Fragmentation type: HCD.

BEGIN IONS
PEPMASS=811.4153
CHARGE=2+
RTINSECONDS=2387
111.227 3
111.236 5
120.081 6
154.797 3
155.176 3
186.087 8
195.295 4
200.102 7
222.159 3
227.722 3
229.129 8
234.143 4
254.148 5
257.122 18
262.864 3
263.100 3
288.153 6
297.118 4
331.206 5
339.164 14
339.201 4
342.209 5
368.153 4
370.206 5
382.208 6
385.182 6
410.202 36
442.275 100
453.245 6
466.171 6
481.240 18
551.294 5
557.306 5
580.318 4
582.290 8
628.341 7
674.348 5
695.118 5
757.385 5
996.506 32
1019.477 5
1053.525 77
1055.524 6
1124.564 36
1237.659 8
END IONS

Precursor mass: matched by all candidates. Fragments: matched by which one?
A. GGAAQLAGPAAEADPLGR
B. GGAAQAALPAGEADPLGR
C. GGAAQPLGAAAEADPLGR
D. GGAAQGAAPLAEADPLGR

Option A. b and y ions matched: 11 for A, 8 for B, 8 for C and 8 for D.

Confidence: very strong
Ions assigned:
m/z 442.275: y4
m/z 1053.525: y11
m/z 1124.564: y12
m/z 996.506: y10
m/z 257.122: b4
m/z 481.240: b6-NH3
m/z 1237.659: y13
m/z 229.129: a4
m/z 186.087: b3
m/z 200.102: int. AQ
m/z 628.341: y6
m/z 385.182: b5
m/z 757.385: y7
m/z 557.306: y5
m/z 370.206: int. QLAG
m/z 674.348: y14-H2O^2
m/z 551.294: b7-H2O
m/z 339.201: int. LAGP
m/z 368.153: b5-NH3